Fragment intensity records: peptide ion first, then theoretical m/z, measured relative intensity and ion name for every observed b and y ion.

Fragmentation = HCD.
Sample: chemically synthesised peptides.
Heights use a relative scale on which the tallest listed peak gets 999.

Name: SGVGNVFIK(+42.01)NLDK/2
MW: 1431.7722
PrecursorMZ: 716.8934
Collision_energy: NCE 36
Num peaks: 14
145.061 80 b2+
147.113 130 y1+
244.129 200 b3+
262.140 280 y2+
301.151 100 b4+
375.224 170 y3+
489.267 529 y4+
514.262 190 b6+
659.372 789 y5+
772.456 460 y6+
919.525 999 y7+
1018.593 200 y8+
1132.636 80 y9+
1189.658 240 y10+

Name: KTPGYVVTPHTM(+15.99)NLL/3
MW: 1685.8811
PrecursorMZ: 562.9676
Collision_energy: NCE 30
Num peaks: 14
132.102 350 y1+
230.150 120 b2+
245.186 70 y2+
323.682 30 b6++
373.216 30 b7++
423.740 50 b8++
547.287 190 b5+
646.356 230 b6+
664.837 150 b12++
721.858 999 b13++
745.424 100 b7+
778.401 260 b14++
841.424 60 y7+
942.471 40 y8+

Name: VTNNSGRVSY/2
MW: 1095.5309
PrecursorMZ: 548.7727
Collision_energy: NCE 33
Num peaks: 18
182.081 190 y1+
201.123 280 b2+
269.113 140 y2+
315.166 20 b3+
365.186 20 b7++
429.209 20 b4+
448.715 30 y8++
458.236 10 b9++
499.239 50 y9++
524.283 20 y4+
581.304 330 y5+
668.336 480 y6+
729.364 70 b7+
782.379 559 y7+
828.432 40 b8+
896.422 999 y8+
915.464 40 b9+
997.470 400 y9+

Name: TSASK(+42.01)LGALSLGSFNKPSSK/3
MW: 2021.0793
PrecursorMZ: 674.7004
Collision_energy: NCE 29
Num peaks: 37
147.113 60 y1+
161.092 290 y3++
189.087 330 b2+
234.145 40 y2+
260.124 60 b3+
321.177 30 y3+
347.156 30 b4+
418.230 340 y4+
436.248 10 b9++
447.738 40 y8++
476.248 100 y9++
517.262 70 b5+
532.790 100 y10++
546.325 60 y5+
576.306 170 y11++
630.346 50 b6+
632.848 140 y12++
660.367 110 y6+
668.367 90 y13++
687.367 10 b7+
696.878 999 y14++
753.420 779 y15++
758.404 50 b8+
807.436 90 y7+
838.473 210 y16++
871.488 10 b9+
881.989 490 y17++
894.468 120 y8+
917.507 390 y18++
951.489 539 y9+
961.023 90 y19++
1064.573 150 y10+
1151.605 270 y11+
1264.690 70 y12+
1335.727 10 y13+
1392.748 110 y14+
1505.832 30 y15+

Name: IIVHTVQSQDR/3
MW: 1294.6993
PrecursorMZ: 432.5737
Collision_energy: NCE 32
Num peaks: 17
175.119 529 y1+
227.175 120 b2+
282.679 30 b5++
332.213 40 b6++
418.204 100 y3+
463.303 50 b4+
485.739 589 y8++
505.237 559 y4+
535.273 180 y9++
561.301 40 b10++
564.350 80 b5+
591.815 100 y10++
633.295 440 y5+
663.419 30 b6+
732.363 430 y6+
833.411 999 y7+
970.470 140 y8+

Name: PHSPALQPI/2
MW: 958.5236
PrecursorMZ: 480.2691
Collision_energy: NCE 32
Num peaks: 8
132.102 60 y1+
229.155 999 y2+
235.119 240 b2+
302.166 20 b6++
322.151 90 b3+
490.241 140 b5+
603.325 90 b6+
731.383 160 b7+

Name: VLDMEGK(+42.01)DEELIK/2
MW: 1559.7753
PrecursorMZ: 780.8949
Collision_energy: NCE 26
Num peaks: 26
147.113 220 y1+
213.160 310 b2+
260.197 130 y2+
328.187 599 b3+
373.281 80 y3+
459.227 60 b4+
502.324 80 y4+
551.785 20 y9++
588.270 120 b5+
617.305 130 y10++
631.366 80 y5+
674.819 90 y11++
731.361 140 y12++
746.393 310 y6+
815.397 60 b7+
916.499 110 y7+
930.424 20 b8+
973.520 999 y8+
1059.466 20 b9+
1102.563 569 y9+
1188.509 50 b10+
1233.603 360 y10+
1301.593 70 b11+
1348.630 849 y11+
1414.677 50 b12+
1461.714 50 y12+

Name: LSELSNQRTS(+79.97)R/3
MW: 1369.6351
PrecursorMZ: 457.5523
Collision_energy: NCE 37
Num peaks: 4
175.119 559 y1+
201.123 500 b2+
330.166 240 b3+
515.270 999 b9++

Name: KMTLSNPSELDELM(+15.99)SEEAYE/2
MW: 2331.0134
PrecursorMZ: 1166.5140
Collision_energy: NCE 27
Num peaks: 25
148.060 125 y1+
311.124 853 y2+
382.161 166 y3+
474.274 250 b4+
511.203 250 y4+
561.307 270 b5+
673.319 187 b12++
675.349 999 b6+
727.278 187 y6+
729.861 104 b13++
772.402 104 b7+
803.379 270 b14++
846.895 166 b15++
859.434 229 b8+
874.313 104 y7+
911.416 312 b16++
975.937 583 b17++
987.398 125 y8+
988.477 562 b9+
1011.456 645 b18++
1092.987 208 b19++
1101.561 458 b10+
1216.588 270 b11+
1345.630 166 b12+
1458.714 250 b13+

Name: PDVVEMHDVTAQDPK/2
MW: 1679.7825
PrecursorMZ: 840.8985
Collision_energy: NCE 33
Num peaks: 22
147.113 230 y1+
213.087 460 b2+
244.166 999 y2+
312.155 440 b3+
359.193 30 y3+
411.224 70 b4+
487.251 40 y4+
505.749 40 y9++
540.266 130 b5+
571.269 30 y10++
659.336 70 y6+
758.404 50 y7+
792.372 40 y14++
808.366 50 b7+
873.431 90 y8+
923.393 120 b8+
1010.490 90 y9+
1022.461 100 b9+
1123.509 40 b10+
1141.531 70 y10+
1270.573 50 y11+
1437.631 120 b13+

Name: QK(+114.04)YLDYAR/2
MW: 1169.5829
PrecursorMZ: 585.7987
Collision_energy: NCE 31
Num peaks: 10
175.119 120 y1+
246.156 90 y2+
371.204 30 b2+
409.219 420 y3+
521.769 30 y7++
524.246 420 y4+
534.267 20 b3+
637.330 420 y5+
800.394 999 y6+
1042.532 40 y7+

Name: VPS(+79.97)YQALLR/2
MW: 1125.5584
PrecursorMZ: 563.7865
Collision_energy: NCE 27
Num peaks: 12
175.119 40 y1+
197.128 70 b2+
288.203 30 y2+
364.127 20 b3+
401.287 30 y3+
472.324 90 y4+
514.252 999 y8++
600.383 60 y5+
655.249 10 b5+
763.446 60 y6+
930.444 90 y7+
1027.497 20 y8+